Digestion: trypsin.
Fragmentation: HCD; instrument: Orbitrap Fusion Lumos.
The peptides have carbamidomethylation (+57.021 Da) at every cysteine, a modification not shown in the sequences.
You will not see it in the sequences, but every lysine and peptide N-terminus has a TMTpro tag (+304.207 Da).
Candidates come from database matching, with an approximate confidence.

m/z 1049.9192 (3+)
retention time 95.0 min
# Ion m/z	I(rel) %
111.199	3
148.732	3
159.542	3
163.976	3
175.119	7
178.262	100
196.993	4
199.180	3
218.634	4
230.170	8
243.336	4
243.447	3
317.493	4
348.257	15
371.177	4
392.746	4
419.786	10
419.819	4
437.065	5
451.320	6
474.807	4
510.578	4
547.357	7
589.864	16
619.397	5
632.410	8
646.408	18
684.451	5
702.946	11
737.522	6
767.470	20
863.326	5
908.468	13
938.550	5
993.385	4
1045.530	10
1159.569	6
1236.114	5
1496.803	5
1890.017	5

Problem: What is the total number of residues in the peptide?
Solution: 21 residues in total.

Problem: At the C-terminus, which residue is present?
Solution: Residue: arginine (R).

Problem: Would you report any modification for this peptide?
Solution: No modifications to list.

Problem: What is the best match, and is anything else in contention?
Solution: KTPWGIIEVENLNHCEFALLR - 99%

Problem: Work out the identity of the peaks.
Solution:
- 175.12: y1
- 419.79: b2 2+
- 589.86: b5 2+
- 619.40: y5
- 646.41: b6 2+
- 702.95: b7 2+
- 737.52: b1
- 767.47: b8 2+
- 908.47: y7
- 938.55: b11 2+
- 1045.53: y8
- 1159.57: y9